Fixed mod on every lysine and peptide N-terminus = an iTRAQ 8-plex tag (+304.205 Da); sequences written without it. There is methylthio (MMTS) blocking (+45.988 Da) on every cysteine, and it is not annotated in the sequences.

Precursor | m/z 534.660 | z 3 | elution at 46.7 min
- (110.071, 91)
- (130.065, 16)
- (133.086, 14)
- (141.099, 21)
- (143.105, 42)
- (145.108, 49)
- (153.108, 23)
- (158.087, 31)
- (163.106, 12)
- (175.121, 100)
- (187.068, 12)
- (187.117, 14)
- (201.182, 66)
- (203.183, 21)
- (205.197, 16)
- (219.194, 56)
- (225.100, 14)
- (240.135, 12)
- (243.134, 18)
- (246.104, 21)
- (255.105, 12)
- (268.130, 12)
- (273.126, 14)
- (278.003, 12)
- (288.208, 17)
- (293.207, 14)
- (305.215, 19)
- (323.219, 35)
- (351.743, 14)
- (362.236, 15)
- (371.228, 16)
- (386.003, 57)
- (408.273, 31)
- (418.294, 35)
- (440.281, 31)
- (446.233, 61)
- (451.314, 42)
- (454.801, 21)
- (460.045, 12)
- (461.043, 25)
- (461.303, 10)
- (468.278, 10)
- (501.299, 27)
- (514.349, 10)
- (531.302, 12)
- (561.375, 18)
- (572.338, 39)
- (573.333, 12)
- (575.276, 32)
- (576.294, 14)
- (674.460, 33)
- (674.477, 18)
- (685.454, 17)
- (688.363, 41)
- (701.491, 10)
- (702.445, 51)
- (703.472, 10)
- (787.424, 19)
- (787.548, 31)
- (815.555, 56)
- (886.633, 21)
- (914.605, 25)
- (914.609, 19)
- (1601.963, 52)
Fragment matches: 175.121 -> y(1) +R, 446.233 -> y(4) +GVD, 575.276 -> y(5) +E, 688.363 -> y(6) +L, 787.424 -> y(7) +V, 702.445 -> b(4), 815.555 -> b(5) +I, 408.273 -> b(5) 2+, 914.609 -> b(6) +V, 514.349 -> b(7) 2+ +L, 501.299 -> b(2)-NH3, 572.338 -> b(3)-NH3, 561.375 -> a(3), 674.460 -> a(4), 787.548 -> a(5), 1601.963 -> parent
Sequences that fit: {"RGALIVLEGVDR": 0.98}
Theoretical neutral mass: 1600.9567 Da; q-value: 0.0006; Protein's organism: Homo sapiens; Residues the ladder does not order: R1-L4, G9-D11

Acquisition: Sample species: Homo sapiens. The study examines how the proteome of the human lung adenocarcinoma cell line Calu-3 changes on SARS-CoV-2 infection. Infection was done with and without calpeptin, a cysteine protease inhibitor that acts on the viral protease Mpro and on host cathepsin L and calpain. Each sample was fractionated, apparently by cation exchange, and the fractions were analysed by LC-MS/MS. Sample details: strain: Calu-3; material: cells. Digested with trypsin. The peptides were measured on TripleTOF 5600.